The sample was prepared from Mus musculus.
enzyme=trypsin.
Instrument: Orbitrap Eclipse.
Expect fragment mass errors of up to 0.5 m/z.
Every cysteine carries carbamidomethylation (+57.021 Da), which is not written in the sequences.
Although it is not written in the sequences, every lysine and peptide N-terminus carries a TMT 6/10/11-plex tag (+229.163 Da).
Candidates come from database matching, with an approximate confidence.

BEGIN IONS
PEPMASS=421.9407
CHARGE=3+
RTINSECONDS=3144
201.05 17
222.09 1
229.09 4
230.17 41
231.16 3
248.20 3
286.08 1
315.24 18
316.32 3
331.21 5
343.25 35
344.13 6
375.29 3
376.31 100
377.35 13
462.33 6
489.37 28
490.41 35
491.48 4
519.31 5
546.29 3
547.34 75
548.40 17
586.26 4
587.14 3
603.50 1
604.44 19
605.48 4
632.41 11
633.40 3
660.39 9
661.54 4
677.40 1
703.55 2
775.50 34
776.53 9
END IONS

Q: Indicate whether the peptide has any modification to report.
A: No reportable modification.

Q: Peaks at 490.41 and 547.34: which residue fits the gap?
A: Peak-to-peak difference 56.93; matches glycine (G), residue mass 57.02.

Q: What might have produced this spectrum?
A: LFGLDIK, 0.99

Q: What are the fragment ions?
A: y1+ (376.31); b3+ (547.34); b2+ (490.41); b1+ (343.25); b5+ (775.50); y2+ (489.37); y3+ (604.44); a1+ (315.24); b3+ M+1 (548.40); y1+ M+1 (377.35); a4+ (632.41); b4+ (660.39); b5+ M+1 (776.53); a2+ (462.33); a3+ (519.31); b4+ M+1 (661.54); y3+ M+1 (605.48); b2+ M+1 (491.48)

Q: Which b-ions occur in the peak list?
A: b1, b2, b3, b4 and b5.

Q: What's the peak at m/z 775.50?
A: Peak at m/z 775.50, assigned b5+: the first 5 residues (LFGLD), charge 1+.

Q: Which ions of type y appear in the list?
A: y1, y2 and y3.